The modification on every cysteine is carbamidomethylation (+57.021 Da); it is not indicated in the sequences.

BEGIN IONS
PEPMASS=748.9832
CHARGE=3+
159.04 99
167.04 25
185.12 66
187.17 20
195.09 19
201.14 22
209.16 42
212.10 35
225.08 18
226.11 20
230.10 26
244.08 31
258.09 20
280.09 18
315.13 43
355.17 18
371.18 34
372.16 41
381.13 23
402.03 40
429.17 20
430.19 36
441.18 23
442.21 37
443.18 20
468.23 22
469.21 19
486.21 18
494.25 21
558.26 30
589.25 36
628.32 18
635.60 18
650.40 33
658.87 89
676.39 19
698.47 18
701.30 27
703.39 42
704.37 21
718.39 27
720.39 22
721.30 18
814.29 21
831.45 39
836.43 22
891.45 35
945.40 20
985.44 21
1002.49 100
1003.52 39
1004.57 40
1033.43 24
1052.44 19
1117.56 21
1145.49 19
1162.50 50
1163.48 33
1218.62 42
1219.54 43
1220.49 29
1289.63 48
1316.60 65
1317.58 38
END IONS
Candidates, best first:
  AGDWQCPNPGCGNQNFAWR[+10.0083] (confidence 0.99)
Error: +1.1 ppm; Bond coverage: 15 of 18; Taxon: Homo sapiens
Peak annotations: y8 1002.49 | imm(W) 159.04 | y11(2+) 658.87 | y1 185.12 | y11 1316.60 | y9 1162.50 | y10 1219.54 | y5 703.39 | y6 831.45 | y8 M+1 1003.52 | y11 M+1 1317.58 | y3 442.21 | b4 430.19 | y4 589.25 | y2 371.18 | y9 M+1 1163.48 | b3 244.08 | b5 558.26 | y10 M+1 1220.49 | b6 718.39 | b6-NH3 701.30 | y1-H2O 167.04 | y8-NH3 985.44 | y5 M+1 704.37 | b3-H2O 226.11 | y7 945.40 | y9-NH3 1145.49

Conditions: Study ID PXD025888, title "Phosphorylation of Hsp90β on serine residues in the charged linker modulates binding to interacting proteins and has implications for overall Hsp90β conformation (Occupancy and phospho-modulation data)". Organism(s): Homo sapiens. Spectra were acquired on Orbitrap Fusion. Expect fragment mass errors of up to 0.5 m/z.